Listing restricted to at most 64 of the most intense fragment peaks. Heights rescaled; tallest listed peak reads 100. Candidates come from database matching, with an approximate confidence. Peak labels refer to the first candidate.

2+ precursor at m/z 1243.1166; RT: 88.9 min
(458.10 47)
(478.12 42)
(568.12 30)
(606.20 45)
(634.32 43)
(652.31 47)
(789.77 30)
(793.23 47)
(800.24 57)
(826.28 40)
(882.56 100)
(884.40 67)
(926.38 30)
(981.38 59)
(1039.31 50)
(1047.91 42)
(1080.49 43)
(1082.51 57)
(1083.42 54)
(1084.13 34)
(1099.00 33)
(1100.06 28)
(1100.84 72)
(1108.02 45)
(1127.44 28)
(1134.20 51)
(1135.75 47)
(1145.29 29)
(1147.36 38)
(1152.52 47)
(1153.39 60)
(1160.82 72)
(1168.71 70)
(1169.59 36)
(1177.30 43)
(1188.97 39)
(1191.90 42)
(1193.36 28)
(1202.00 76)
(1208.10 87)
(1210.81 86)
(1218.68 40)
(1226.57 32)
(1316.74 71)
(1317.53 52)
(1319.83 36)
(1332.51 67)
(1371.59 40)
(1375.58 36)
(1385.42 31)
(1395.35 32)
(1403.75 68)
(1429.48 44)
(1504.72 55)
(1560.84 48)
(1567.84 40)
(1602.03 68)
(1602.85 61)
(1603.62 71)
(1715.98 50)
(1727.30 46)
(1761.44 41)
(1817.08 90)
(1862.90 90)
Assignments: 606.20 y5, 882.56 y7 +FE, 981.38 y8 +V, 1082.51 y9 +T, 1153.39 y10 +A, 1316.74 y11 +Y, 1429.48 y12 +L, 1602.03 y14 +GD, 1715.98 y15 +N, 1817.08 y16 +T, 884.40 b9, 1332.51 b13, 1403.75 b14 +A, 1504.72 b15 +T, 1603.62 b16 +V, 652.31 b7-NH3, 1602.85 y14 M+1
Proposed peptide: LGVGDNITNGDLYATVFENTLMK
Chance of being right: 99%
Elemental formula: C109H173N27O37S
Theoretical neutral mass: 2484.2206 Da
Precursor mass error: -0.8 ppm
Matched intensity: 33%
Backbone bonds with an ion: 10 of 22
Measured neutral mass: 2484.219 Da
Residues whose order the peaks leave open: L1-I7, G10-D11, F17-E18, N19-K23

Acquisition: Peptides were produced with trypsin as the protease. The fragments were produced by CID. The fragment scans are low resolution (about ±0.5 m/z).